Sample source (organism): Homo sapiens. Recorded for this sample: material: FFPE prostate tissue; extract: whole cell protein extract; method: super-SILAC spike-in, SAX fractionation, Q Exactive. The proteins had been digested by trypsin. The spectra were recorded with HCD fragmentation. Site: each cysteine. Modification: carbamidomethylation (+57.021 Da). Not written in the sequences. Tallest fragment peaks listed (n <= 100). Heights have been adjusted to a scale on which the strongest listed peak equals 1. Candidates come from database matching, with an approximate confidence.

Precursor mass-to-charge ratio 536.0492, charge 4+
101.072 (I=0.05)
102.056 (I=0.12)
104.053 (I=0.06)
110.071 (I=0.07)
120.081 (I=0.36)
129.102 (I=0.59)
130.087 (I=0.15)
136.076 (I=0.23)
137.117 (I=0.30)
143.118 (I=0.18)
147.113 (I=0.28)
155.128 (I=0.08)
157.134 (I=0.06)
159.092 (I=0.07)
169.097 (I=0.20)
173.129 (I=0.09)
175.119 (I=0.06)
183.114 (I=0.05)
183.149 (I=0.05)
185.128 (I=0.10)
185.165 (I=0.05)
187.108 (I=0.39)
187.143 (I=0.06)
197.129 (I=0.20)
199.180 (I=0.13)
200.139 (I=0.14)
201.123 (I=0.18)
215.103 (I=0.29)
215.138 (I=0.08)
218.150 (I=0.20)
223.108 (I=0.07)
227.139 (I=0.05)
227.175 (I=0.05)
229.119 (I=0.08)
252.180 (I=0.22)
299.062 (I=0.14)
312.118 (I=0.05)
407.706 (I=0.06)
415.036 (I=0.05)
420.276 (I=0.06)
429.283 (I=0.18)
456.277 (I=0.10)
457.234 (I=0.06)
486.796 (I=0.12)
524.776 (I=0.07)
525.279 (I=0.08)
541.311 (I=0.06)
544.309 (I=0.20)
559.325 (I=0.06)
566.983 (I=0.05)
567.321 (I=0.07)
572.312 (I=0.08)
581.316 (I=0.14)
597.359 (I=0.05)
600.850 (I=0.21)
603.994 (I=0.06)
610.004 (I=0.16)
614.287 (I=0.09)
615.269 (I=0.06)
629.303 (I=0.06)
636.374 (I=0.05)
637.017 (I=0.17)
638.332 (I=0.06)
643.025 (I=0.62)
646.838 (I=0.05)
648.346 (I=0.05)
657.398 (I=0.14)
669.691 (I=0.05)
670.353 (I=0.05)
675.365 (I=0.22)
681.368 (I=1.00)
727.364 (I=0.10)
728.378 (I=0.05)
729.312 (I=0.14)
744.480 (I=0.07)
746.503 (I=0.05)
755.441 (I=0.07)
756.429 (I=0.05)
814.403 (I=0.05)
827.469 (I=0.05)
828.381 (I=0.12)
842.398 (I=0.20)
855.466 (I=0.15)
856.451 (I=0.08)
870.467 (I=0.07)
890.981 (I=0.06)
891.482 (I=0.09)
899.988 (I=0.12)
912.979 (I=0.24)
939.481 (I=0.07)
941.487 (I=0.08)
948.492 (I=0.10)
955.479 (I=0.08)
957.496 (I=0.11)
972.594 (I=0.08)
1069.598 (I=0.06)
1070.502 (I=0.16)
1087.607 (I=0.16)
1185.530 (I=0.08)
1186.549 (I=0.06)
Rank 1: VDVERDNLLDDLQ[+0.9840]RLKAK
Match probability: 0.90
Other possibilities: -
Molecular formula: C91H157N27O32
Calculated monoisotopic mass: 2140.1488 Da
Intensity explained: 43%
Bonds covered: 12 of 17
Protein: Desmin (DES, P17661)
Order not fixed by the main ion series: R5-N7, Q13-K16
Fragment assignments: 102.056 is imm(E) | 129.102 is y(1)-H2O | 130.087 is y(1)-NH3 | 147.113 is y(1) | 187.108 is a(2) | 200.139 is y(2)-H2O | 201.123 is y(2)-NH3 | 215.103 is b(2) | 218.150 is y(2) | 429.283 is y(7)^2 | 486.796 is y(8)^2 | 544.309 is y(9)^2 | 566.983 is y(14)^3 | 567.321 is y(14)^3 isotope | 600.850 is y(10)^2 | 610.004 is y(15)^3 | 643.025 is y(16)^3 | 657.398 is y(11)^2 | 681.368 is y(17)^3 | 744.480 is y(6) | 828.381 is b(7) | 972.594 is y(8) | 1069.598 is y(9)-H2O | 1087.607 is y(9)